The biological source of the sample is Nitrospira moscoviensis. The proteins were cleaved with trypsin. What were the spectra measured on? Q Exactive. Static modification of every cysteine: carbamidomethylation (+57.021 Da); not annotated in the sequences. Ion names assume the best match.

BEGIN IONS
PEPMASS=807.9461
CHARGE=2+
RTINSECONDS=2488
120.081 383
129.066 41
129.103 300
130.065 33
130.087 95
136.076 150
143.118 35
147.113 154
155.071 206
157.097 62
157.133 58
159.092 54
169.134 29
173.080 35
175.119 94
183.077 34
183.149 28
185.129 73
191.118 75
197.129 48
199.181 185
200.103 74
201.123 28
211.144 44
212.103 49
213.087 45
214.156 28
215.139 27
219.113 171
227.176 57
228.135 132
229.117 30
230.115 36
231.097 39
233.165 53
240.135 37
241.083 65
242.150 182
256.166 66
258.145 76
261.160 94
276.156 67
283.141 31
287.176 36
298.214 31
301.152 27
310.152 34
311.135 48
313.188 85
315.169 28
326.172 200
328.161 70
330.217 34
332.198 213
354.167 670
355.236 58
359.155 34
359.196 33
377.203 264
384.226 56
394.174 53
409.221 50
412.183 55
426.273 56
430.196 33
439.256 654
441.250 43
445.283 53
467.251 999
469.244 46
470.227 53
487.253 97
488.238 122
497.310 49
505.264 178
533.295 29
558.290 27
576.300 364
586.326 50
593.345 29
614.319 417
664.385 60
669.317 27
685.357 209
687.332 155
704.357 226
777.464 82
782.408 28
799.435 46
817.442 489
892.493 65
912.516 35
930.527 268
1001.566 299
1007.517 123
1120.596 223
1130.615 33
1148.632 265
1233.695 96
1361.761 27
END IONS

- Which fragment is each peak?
  147.113 → y1 +K
276.156 → y2 +E
377.203 → y3 +T
505.264 → y4 +Q
576.300 → y5 +A
704.357 → y6 +Q
817.442 → y7 +L
409.221 → y7^2
930.527 → y8 +I
1001.566 → y9 +A
1148.632 → y10 +F
241.083 → b2 +(pyro)-QE
354.167 → b3 +L
467.251 → b4 +I
614.319 → b5 +F
685.357 → b6 +A
129.103 → y1-H2O
130.087 → y1-NH3
258.145 → y2-H2O
359.196 → y3-H2O
487.253 → y4-H2O
488.238 → y4-NH3
558.290 → y5-H2O
687.332 → y6-NH3
912.516 → y8-H2O
1130.615 → y10-H2O
213.087 → a2
326.172 → a3
439.256 → a4
586.326 → a5
799.435 → p-NH3^2
157.133 → int(AI-CO)
185.129 → int(AI)
191.118 → int(FA-CO)
199.181 → int(LI-CO)
200.103 → int(QA)
212.103 → int(QT-H2O)
214.156 → int(LQ-CO)
219.113 → int(FA)
227.176 → int(LI)
230.115 → int(QT)
231.097 → int(TE)
233.165 → int(IF-CO)
242.150 → int(LQ)
261.160 → int(IF)
283.141 → int(AQT-H2O)
298.214 → int(AIL)
301.152 → int(AQT)
313.188 → int(LQA)
328.161 → int(QAQ)
332.198 → int(IFA)
355.236 → int(ILQ)
359.155 → int(QTE)
426.273 → int(AILQ)
430.196 → int(AQTE)
445.283 → int(LIFA)
120.081 → Imm-F

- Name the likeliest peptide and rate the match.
  (pyro)-QELIFAILQAQTEK (0.99)

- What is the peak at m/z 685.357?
  The signal at m/z 685.357 corresponds to b6, namely the first 6 residues (QELIFA), charge 1+.